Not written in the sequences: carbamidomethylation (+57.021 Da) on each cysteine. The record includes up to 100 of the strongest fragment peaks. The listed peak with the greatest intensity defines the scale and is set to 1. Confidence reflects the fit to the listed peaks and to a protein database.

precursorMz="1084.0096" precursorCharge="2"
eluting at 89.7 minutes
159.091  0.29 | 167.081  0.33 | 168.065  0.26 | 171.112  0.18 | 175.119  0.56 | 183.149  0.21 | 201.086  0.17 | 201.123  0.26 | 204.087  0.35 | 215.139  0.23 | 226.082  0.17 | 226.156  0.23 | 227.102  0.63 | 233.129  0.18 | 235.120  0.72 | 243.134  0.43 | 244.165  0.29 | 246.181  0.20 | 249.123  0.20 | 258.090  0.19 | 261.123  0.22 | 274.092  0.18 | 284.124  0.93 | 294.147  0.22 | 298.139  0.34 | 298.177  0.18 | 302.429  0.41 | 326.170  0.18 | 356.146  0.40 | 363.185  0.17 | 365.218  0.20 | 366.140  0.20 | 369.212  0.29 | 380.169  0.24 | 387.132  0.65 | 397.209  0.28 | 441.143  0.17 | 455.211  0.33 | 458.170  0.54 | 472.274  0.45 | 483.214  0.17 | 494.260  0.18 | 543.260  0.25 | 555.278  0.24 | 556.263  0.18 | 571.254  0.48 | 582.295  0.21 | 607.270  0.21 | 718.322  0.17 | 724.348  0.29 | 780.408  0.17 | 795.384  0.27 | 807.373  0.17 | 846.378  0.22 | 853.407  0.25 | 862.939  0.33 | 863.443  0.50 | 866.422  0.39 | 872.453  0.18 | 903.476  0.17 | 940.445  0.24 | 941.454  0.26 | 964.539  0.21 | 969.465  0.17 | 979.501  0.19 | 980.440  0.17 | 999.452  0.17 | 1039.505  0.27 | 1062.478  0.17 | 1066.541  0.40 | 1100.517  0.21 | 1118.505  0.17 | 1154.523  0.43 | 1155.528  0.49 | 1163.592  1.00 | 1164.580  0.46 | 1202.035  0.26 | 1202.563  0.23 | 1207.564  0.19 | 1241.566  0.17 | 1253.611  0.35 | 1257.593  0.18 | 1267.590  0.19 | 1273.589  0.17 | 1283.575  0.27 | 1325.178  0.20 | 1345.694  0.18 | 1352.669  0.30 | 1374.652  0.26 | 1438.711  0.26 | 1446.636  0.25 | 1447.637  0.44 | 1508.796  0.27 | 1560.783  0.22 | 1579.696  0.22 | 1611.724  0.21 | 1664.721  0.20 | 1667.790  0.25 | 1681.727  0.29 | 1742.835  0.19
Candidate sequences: {"(+27.99)-TPEVTCVVVDVSHEDPEVK": "35%", "none of these": "65%"}
Observed mass: 2166.005 Da
Peaks accounted for: b2 227.102, y2 246.181, b3 356.146, b4 455.211, y4 472.274, b5 556.263, y7 853.407, y8 940.445, y8+i 941.454, y9 1039.505, y10 1154.523, y10+i 1155.528, y11 1253.611, y12 1352.669

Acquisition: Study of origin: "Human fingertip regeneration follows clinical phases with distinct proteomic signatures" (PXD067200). The sample originates from Homo sapiens. The sample: material: wound fluid; clinical group: fingertip amputation wound; treatment: silicone finger cap. Protein cleavage by trypsin. Spectra from Q Exactive HF.